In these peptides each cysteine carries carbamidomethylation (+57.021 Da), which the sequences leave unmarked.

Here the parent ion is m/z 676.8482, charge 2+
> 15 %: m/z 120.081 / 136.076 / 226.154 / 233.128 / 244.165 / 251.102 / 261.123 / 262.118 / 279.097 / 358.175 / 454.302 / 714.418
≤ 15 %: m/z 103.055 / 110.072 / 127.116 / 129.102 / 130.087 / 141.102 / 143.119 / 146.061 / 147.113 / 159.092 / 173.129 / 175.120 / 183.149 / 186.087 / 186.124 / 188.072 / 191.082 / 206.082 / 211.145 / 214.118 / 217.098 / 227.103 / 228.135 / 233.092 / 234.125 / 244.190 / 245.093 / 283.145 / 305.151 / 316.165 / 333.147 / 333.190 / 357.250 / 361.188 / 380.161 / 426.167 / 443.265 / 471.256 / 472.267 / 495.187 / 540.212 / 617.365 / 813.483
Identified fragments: Imm-F (120.081) | y1-H2O (129.102) | y1-NH3 (130.087) | Imm-Y (136.076) | y1 (147.113) | int PL-CO (183.149) | int NV-CO (186.124) | int PL (211.145) | int NV (214.118) | y2-H2O (226.154) | int PY-CO (233.128) | int FN-CO (234.125) | y2 (244.165) | a2 (251.102) | int PY (261.123) | int FN (262.118) | b2 (279.097) | y3 (357.250) | int PYP (358.175) | int FNV (361.188) | b3 (426.167) | y4 (454.302) | b4 (540.212) | y5 (617.365) | y6 (714.418) | y7 (813.483)
Sequence: DYFNVPYPLPK [99%]
Mods: none; Formula: C67H93N13O17; Calculated mass: 1351.6812 Da; Error: +0.4 ppm; Share of listed intensity explained: 85%; Neutral mass: 1351.682 Da; Order not shown by the fragments: D1-Y2

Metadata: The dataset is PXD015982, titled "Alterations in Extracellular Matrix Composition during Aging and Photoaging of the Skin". This sample is of Homo sapiens origin. Conditions of this sample: material: skin, inner arm (sun-protected); extract: cellular fraction (NaCl/CHAPS). Digest: trypsin. Acquisition was done on LTQ Orbitrap Velos.